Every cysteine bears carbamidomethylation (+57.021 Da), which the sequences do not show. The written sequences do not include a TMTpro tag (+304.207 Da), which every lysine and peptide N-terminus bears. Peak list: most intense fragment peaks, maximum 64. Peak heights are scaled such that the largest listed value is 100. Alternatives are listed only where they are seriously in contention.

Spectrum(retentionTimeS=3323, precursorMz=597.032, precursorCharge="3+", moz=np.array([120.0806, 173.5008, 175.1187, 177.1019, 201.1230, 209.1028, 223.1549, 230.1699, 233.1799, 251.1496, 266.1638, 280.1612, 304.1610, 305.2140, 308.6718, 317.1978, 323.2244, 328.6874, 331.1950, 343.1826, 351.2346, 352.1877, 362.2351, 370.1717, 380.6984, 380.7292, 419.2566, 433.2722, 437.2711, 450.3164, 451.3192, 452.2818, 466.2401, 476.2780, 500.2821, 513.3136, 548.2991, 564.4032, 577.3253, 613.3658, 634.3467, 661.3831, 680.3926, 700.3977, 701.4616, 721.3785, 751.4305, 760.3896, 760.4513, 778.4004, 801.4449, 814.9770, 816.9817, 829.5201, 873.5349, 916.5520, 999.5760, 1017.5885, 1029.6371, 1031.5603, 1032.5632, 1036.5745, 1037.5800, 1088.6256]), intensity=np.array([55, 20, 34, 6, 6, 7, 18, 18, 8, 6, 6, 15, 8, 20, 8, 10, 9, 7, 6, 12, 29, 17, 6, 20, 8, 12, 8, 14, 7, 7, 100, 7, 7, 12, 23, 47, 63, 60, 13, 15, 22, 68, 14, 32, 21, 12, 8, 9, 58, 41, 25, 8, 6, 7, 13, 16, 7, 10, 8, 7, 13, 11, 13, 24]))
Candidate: QDIVLSGAHIK
Certainty: 99%
Theoretical neutral mass: 1788.0755 Da
Intensity explained: 46%
Backbone bonds with an ion: 10 of 10
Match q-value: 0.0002
Precursor neutral mass: 1788.074 Da
Assigned peaks: 201.1230 internal LS, 209.1028 internal AH, 223.1549 internal HI-28, 251.1496 internal HI, 305.2140 intact tag, 351.2346 y3^2, 433.2722 b1, 451.3192 y1, 548.2991 b2, 564.4032 y2, 661.3831 b3, 701.4616 y3, 760.4513 b4, 829.5201 y5, 873.5349 b5, 916.5520 y6, 999.5760 b7-18, 1017.5885 b7, 1029.6371 y7, 1088.6256 b8

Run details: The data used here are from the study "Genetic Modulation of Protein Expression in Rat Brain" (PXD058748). Taxon: Rattus norvegicus. Experimental condition: material: whole brain. Enzyme: trypsin. MS2 spectra: HCD, acquired on Orbitrap Fusion.